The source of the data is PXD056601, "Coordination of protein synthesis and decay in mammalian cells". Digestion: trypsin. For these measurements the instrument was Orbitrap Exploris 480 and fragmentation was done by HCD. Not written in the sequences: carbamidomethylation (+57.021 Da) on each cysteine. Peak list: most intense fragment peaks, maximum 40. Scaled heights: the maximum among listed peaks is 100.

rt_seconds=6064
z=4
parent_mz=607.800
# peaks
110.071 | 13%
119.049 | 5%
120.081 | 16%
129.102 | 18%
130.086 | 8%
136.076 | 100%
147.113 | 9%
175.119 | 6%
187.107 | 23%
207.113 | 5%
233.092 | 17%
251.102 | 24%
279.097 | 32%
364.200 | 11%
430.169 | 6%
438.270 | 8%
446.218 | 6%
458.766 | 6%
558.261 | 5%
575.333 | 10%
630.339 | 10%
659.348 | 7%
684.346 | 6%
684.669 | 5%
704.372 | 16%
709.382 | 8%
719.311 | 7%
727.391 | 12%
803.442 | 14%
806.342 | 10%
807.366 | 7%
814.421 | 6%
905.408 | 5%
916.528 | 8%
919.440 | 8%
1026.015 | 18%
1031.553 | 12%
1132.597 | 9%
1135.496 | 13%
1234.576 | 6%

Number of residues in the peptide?
Its length is 21 residues.

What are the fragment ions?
{"147.11": "y1+", "438.27": "y3+", "575.33": "y4+", "704.37": "y5+", "803.44": "y6+", "916.53": "y7+", "458.77": "y7++", "1031.55": "y8+", "1132.60": "y9+", "1026.02": "y18++", "684.35": "y18+++", "279.10": "b2+", "129.10": "y1-H2O+", "130.09": "y1-NH3+", "251.10": "a2+", "430.17": "int(EHY)", "110.07": "imm(H)", "120.08": "imm(F)", "136.08": "imm(Y)"}

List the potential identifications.
YDVGGGERFDSLTDLVEHYKK, confident, 99%

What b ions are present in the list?
b2.

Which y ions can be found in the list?
y1, y3, y4, y5, y6, y7, y8, y9 and y18.

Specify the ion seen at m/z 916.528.
The peak at m/z 916.528 belongs to y7+, i.e. the last 7 residues (LVEHYKK), charge 1+.